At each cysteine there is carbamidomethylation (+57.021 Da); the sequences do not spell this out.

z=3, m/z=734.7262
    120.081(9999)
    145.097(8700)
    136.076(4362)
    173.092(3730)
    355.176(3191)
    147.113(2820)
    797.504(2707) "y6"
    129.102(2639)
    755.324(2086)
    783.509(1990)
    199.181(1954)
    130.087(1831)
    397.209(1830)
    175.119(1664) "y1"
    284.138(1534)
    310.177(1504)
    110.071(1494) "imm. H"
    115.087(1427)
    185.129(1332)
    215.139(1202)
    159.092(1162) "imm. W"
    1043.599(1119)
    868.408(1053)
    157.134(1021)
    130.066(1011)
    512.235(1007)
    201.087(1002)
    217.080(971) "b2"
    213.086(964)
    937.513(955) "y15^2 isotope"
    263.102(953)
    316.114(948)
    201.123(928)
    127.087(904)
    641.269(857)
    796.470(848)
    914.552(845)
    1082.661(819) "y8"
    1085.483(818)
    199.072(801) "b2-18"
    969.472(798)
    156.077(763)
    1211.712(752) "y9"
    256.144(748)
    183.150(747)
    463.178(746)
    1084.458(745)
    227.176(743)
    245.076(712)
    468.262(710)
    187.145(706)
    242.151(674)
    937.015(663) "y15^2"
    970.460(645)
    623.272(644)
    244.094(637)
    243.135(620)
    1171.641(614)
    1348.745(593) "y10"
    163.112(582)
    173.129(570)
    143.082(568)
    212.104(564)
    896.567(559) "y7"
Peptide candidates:
1. ESIPDIQAHEWVPLWLLR: 0.90
Molecular formula: C104H156N26O27; Monoisotopic mass: 2201.1633 Da; Precursor error: -3.0 ppm; Explained intensity: 14%; Bonds covered: 8 of 17; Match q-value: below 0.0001; Measured neutral mass: 2201.157 Da; Residues whose order the peaks leave open: E1-S2, P4-A8, P13-L17

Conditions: The sample was sourced from Oryctolagus cuniculus. Experimental condition: material: brain-derived extracellular vesicles. Peptides were generated by digestion with trypsin. The data come from Orbitrap Exploris 240.